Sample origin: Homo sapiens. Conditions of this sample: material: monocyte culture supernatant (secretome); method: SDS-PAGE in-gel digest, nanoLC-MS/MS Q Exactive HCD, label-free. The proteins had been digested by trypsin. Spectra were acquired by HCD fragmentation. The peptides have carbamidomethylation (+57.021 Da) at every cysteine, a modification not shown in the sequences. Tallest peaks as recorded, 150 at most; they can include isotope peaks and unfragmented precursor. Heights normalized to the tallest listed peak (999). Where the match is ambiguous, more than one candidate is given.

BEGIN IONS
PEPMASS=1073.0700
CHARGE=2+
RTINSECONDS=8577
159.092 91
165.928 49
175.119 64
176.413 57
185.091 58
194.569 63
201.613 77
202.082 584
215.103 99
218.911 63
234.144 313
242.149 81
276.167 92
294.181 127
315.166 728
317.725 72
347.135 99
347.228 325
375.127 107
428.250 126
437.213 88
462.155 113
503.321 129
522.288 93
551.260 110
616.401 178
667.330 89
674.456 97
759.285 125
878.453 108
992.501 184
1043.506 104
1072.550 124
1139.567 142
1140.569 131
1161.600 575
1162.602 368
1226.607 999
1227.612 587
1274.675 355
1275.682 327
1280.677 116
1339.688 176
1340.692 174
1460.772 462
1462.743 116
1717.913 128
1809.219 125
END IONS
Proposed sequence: SNLIQQWLSQQSDLGVISK via the M+1 peak, probability 85%; another sequence or form, probability 15%
PTMs: none
Elemental formula: C94H154N26O31
Intensity explained: 41%
Backbone bonds with an ion: 9 of 18
Protein's organism: Homo sapiens
Observed mass: 2144.125 Da (M+1 peak)
Stretches of unproven order: S1-N2, W7-L8, S9-D13, G15-V16, S18-K19
Assignments: immonium W = 159.092, b2 = 202.082, y2 = 234.144, int IQ = 242.149, b3 = 315.166, y3 = 347.228, b4 = 428.250, y5 = 503.321, y6 = 616.401, y11 = 1161.600, y11 isotope = 1162.602, y13 = 1460.772